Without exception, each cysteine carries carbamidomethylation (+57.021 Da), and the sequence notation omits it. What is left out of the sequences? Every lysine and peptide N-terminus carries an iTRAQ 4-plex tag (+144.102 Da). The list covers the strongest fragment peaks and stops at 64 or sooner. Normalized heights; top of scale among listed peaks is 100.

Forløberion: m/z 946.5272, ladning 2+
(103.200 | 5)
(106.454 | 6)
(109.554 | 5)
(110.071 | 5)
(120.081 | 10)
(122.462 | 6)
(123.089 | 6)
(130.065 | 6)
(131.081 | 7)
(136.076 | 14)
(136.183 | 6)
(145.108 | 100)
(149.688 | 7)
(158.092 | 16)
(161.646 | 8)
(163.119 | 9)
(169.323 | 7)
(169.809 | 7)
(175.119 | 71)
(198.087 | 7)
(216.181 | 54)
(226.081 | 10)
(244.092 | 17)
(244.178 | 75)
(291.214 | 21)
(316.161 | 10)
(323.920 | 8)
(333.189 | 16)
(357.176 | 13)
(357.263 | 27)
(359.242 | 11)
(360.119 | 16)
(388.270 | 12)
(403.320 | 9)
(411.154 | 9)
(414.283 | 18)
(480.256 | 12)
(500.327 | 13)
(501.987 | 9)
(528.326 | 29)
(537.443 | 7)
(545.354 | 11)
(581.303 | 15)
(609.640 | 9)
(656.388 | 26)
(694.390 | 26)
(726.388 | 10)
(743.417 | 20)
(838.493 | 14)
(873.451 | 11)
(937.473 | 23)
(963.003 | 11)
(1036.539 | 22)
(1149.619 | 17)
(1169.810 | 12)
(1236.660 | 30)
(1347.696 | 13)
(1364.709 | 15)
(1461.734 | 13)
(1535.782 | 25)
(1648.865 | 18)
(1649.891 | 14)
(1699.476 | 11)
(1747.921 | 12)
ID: VIGNQSLVNELTFSAR
ID confidence: 90%
Elemental formula: C80[13C]3H138N23[15N]O26
Calculated mass: 1891.0285 Da
Error: +6.0 ppm
Bonds covered: 13 of 15
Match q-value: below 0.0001
Source protein: Delta(3,5)-Delta(2,4)-dienoyl-CoA isomerase, mitochondrial (Ech1, O35459)
Taxon: Mus musculus
Measured neutral mass: 1891.040 Da
Residues the ladder does not order: N9-E10, S14-A15
Labelled peaks:
mz,ion
145.108,intact tag
244.178,b1
175.119,y1
216.181,a1
1236.660,y11
528.326,b4
357.263,b2
656.388,b5
694.390,y6
1535.782,y14
937.473,y8
1036.539,y9
743.417,b6
1648.865,y15
414.283,b3
1149.619,y10
244.092,int. NE
158.092,y1-NH3
333.189,y3
1364.709,y12
581.303,y5
838.493,b7-H2O
1461.734,y13-NH3
357.176,int. NEL
1347.696,y12-NH3
480.256,y4
120.081,imm F
726.388,b6-NH3
226.081,int. NE-H2O
316.161,y3-NH3

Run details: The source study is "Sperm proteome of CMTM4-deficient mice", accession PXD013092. The sample originates from Mus musculus. Sample conditions: material: sperm; itraq mix: Cmtm4 knockout and wild type. Digestion: trypsin. Which instrument? Q Exactive.